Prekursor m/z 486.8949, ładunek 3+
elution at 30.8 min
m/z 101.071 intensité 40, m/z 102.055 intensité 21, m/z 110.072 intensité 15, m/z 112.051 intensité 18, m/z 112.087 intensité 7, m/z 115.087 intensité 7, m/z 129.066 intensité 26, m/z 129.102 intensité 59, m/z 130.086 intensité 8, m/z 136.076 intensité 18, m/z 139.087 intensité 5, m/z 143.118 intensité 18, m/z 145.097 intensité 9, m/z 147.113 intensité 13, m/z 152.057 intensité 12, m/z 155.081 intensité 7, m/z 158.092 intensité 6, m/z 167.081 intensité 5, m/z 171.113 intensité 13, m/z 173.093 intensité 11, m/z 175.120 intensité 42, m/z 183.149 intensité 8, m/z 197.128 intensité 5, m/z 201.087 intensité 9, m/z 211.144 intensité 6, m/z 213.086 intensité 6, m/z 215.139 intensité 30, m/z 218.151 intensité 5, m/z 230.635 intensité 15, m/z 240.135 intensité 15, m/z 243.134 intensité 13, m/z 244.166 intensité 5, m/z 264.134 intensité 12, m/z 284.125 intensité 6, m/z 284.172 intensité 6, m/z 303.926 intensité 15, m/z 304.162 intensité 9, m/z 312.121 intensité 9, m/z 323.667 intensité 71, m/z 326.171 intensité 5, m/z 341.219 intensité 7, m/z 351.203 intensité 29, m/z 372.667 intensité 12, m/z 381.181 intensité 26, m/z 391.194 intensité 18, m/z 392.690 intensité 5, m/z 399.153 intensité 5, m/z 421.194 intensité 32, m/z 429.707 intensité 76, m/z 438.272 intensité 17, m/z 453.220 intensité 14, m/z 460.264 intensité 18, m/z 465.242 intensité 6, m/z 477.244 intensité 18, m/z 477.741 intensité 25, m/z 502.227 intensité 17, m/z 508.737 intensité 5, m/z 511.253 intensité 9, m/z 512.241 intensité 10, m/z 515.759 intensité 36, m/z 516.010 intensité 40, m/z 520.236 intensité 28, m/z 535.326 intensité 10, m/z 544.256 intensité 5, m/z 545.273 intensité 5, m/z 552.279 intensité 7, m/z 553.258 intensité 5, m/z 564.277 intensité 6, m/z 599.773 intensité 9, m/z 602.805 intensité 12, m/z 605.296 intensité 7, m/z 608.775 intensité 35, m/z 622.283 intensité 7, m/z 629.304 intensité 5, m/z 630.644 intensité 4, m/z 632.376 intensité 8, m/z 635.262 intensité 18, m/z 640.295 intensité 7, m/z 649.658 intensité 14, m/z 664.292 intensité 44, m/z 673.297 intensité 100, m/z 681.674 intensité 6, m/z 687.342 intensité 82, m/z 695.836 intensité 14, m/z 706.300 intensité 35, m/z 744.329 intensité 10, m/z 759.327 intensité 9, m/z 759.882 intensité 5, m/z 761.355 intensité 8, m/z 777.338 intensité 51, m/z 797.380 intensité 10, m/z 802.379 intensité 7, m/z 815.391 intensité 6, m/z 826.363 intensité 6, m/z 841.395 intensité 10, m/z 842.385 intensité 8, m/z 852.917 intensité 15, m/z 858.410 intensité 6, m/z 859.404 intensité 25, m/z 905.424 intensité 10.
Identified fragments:
m/z 175.120: y1
m/z 304.162: y2
m/z 391.194: y3
m/z 520.236: y4
m/z 635.262: y5
m/z 706.300: y6
m/z 777.338: y7
m/z 905.424: y8
m/z 453.220: y8++
m/z 508.737: y9++
m/z 544.256: y10++
m/z 608.775: y11++
m/z 673.297: y12++
m/z 243.134: b2
m/z 158.092: y1-NH3
m/z 502.227: y4-H2O
m/z 759.327: y7-H2O
m/z 599.773: y11-H2O++
m/z 664.292: y12-H2O++
m/z 215.139: a2
m/z 312.121: internal EAE(-18.01)
m/z 102.055: imm. E
m/z 112.087: imm. R-NH3
Sequence: LEEAE(-18.01)KAADESER - likely, 80%; else LEE(-18.01)AEKAADESER - unlikely, 10%
The site of the modification is ambiguous.
Measured neutral mass: 1457.663 Da

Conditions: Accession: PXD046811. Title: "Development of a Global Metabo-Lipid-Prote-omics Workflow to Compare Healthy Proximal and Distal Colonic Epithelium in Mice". Sample origin: Mus musculus. Conditions of this sample: genotype: wild type; health: healthy. Digestion enzyme: trypsin. Acquisition details: instrument Q Exactive HF-X, fragmentation HCD.